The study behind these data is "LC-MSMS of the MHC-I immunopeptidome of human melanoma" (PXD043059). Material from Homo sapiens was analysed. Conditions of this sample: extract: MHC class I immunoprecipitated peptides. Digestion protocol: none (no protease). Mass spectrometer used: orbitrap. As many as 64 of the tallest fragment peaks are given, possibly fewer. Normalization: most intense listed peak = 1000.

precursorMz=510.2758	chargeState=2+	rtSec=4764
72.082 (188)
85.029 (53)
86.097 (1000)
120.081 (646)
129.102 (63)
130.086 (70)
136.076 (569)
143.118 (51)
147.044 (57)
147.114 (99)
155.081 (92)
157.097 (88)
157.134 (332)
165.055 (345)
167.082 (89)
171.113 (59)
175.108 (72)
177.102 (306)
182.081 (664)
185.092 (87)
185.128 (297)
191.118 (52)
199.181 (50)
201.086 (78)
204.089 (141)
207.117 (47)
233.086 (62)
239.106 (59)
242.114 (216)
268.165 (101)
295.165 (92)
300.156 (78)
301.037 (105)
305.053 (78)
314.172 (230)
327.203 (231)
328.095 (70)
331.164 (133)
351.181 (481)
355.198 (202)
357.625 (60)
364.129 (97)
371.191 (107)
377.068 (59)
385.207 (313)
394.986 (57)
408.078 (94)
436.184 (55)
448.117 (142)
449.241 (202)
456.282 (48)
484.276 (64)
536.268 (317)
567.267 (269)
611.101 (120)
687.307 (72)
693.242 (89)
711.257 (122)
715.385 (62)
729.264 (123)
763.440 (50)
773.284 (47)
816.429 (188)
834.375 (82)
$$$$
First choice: AIEAVSPGLY (99%)
Mods: none
Mass error: +3.5 ppm
Share of listed intensity explained: 52%
Backbone bonds with an ion: 7 of 9
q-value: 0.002
Protein: Copper-transporting ATPase 1 (ATP7A, Q04656)
Position in protein: 334-343
Ion assignments: 86.10 is Imm-L/I; 182.08 is y1+; 136.08 is Imm-Y; 157.13 is a2+; 536.27 is y5+; 385.21 is b4+; 185.13 is b2+; 314.17 is b3+; 242.11 is internal SPG; 449.24 is y4+; 355.20 is internal AVSP; 72.08 is Imm-V; 268.17 is internal PGL; 295.17 is y2+; 155.08 is internal PG; 167.08 is internal SP-H2O; 157.10 is internal SP-CO; 185.09 is internal SP; 201.09 is internal EA; 300.16 is internal EAV; 484.28 is b5+; 171.11 is internal AV; 143.12 is internal AV-CO; 456.28 is a5+